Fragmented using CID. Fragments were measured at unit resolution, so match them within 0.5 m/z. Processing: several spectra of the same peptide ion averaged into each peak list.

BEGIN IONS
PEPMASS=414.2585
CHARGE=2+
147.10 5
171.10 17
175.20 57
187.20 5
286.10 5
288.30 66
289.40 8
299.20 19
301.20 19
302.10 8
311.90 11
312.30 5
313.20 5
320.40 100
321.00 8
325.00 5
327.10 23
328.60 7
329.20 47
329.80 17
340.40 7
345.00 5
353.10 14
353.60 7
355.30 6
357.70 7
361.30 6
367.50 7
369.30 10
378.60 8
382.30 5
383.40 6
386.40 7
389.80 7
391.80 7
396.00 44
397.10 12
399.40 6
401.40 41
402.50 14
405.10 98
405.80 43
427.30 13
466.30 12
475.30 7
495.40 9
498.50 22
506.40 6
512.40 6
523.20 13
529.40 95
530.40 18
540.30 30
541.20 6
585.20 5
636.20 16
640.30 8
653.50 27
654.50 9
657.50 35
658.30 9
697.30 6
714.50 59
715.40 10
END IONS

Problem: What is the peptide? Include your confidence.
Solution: LGQQIIR (99%)

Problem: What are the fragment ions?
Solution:
  405.10 precursor-H2O++
  529.40 y4
  288.30 y2
  714.50 y6
  175.20 y1
  329.20 y5++
  401.40 y3
  657.50 y5
  540.30 b5
  653.50 b6
  299.20 b3
  530.40 y4 isotope
  171.10 b2
  402.50 y3 isotope
  427.30 b4
  715.40 y6 isotope
  654.50 b6 isotope
  383.40 y3-H2O
  541.20 b5 isotope

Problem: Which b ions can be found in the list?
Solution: b2, b3, b4, b5 and b6.

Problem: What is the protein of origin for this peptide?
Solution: Midasin (mdn1, O94248), residues 176 to 182.